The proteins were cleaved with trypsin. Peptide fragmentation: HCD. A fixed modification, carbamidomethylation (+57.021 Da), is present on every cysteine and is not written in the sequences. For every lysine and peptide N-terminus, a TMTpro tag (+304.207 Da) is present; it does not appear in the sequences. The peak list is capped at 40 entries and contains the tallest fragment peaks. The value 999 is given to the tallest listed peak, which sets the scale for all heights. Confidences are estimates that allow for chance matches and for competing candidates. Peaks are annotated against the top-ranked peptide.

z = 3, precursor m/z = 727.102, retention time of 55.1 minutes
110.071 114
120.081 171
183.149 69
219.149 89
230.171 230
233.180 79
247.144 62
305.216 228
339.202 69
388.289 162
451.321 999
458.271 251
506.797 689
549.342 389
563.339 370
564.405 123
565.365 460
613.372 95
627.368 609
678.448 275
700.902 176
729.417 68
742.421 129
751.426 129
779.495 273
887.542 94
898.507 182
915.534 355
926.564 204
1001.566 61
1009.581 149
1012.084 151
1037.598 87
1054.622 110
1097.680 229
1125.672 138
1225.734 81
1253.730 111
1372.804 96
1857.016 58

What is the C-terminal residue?
Lysine, written K.

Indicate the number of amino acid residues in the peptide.
The peptide is 14 residues long.

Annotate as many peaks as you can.
- y1, 451.321
- b7++, 506.797
- b9++, 627.368
- y2, 565.365
- b8++, 563.339
- b6, 915.534
- y3, 678.448
- y4, 779.495
- b6++, 458.271
- a8, 1097.680
- cleaved tag, 305.216
- y5, 926.564
- b6-NH3, 898.507
- b10++, 700.902
- immonium F, 120.081
- b8, 1125.672
- b11-H2O++, 742.421
- b11++, 751.426
- b9, 1253.730
- y6, 1054.622
- a6, 887.542
- y6-NH3, 1037.598
- a9, 1225.734
- int(PIQ), 339.202

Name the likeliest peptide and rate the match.
TRPAANPIQFTLNK
Match probability: 99%
Alternatives: none found

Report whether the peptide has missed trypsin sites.
No missed cleavages.

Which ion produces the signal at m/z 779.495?
That peak, m/z 779.495, is y4: the last 4 residues (TLNK), charge 1+.

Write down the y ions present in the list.
y1, y2, y3, y4, y5 and y6.

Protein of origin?
Ribonucleoside-diphosphate reductase large subunit (RRM1, P23921), residues 741 to 754.